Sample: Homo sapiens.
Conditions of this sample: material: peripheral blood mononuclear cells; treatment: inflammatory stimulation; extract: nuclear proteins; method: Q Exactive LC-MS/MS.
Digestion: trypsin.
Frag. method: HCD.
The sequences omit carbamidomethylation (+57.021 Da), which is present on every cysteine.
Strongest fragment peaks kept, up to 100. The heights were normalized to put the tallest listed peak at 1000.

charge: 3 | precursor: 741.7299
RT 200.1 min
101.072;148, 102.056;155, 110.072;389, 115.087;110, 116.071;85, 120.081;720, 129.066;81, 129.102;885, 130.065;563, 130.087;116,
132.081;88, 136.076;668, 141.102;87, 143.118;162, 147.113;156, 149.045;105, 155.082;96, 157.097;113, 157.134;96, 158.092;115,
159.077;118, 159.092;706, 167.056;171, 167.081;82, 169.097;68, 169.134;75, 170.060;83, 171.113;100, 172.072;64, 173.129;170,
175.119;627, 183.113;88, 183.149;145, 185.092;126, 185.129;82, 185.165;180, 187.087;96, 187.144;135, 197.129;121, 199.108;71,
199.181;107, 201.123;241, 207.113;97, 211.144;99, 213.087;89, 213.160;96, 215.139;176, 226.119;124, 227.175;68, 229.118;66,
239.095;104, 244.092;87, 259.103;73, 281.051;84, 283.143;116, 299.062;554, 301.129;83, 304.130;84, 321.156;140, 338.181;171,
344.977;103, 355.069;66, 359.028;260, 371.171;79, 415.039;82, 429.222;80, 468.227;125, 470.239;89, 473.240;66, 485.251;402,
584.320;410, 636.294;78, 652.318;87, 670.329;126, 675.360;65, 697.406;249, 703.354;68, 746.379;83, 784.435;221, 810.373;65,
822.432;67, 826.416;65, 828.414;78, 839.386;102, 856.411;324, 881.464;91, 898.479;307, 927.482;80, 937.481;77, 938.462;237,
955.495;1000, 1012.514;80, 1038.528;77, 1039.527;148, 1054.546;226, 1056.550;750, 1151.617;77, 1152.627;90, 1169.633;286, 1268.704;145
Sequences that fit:
#1 KNWGPSWVVLTGNSLVFYR, near certain
Modifications: none
Elemental formula: C106H155N27O26
Theoretical neutral mass: 2222.1637 Da
Precursor mass error: +1.9 ppm
Backbone bonds with an ion: 13 of 18
Protein's organism: Homo sapiens
Labelled peaks: immonium F (120.081) | immonium Y (136.076) | internal GP (155.082) | internal PS-CO (157.097) | y1-NH3 (158.092) | internal TG (159.077) | immonium W (159.092) | internal PS-H2O (167.081) | internal GN (172.072) | internal SL-CO (173.129) | y1 (175.119) | internal SL-H2O (183.113) | internal PS (185.092) | internal VL-CO (185.165) | internal LT-CO (187.144) | internal LT-H2O (197.129) | internal SL (201.123) | internal VL (213.160) | internal LT (215.139) | b2-NH3 (226.119) | internal GNS (259.103) | internal NW (301.129) | y2-NH3 (321.156) | y2 (338.181) | internal PSW (371.171) | b3 (429.222) | internal PSWV (470.239) | y3 (485.251) | y4 (584.320) | b6-H2O (652.318) | b6 (670.329) | y5 (697.406) | y6 (784.435) | a7 (828.414) | b7-NH3 (839.386) | b7 (856.411) | y7 (898.479) | b8-NH3 (938.462) | y9-H2O (1038.528) | y9-NH3 (1039.527) | b9 (1054.546) | y9 (1056.550) | y10-H2O (1151.617) | y10-H2O isotope (1152.627) | y10 (1169.633) | y11 (1268.704)